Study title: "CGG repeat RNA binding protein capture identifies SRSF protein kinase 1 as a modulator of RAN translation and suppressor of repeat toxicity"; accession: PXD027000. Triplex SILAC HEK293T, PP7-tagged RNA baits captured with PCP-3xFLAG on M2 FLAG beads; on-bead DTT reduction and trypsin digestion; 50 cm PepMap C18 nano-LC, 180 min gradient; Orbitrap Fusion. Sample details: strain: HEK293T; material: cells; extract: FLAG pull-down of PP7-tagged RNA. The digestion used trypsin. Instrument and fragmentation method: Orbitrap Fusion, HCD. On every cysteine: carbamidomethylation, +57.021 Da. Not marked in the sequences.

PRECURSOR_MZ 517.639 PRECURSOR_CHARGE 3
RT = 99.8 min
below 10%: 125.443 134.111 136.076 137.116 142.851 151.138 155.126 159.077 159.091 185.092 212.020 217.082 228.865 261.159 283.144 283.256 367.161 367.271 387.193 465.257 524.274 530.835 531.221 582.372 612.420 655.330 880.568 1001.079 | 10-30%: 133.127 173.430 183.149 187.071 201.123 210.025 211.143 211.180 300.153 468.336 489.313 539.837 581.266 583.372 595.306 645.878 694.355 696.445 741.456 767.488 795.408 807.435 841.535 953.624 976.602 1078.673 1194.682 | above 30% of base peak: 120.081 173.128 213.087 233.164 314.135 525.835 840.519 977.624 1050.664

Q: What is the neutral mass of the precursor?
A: By the relation M = (m/z − 1.00728) × 3, M is 1549.895 Da.

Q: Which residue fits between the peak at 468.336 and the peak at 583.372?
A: Observed 115.036, residue mass 115.027, matched to aspartate (D).

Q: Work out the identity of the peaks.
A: y1 +K[Label:2H(4)] 151.138; y2 +K[Label:2H(4)] 283.256; y4 +AN 468.336; y5 +D 583.372; y6 +L 696.445; y7 +A 767.488; y8 +L 880.568; y9 +P 977.624; y9++ 489.313; y10 +T 1078.673; y10++ 539.837; y12++ +PD 645.878; b2 +LF 261.159; y1-H2O 133.127; y1-NH3 134.111; y10-H2O++ 530.835; a2 233.164; internal-ALD 300.153; internal-PDT 314.135; internal-PDTPL 524.274; internal-PDTPLA 595.306; Imm-F 120.081

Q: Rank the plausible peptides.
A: LFPDTPLALDANK[Label:2H(4)]K[Label:2H(4)]
Reliability: confident

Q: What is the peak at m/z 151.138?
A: Peak at m/z 151.138, assigned y1: the last residue (K), charge 1+.

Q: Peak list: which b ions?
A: b2.

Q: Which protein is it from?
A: Interleukin enhancer-binding factor 3 (ILF3, Q12906), residues 588 to 601.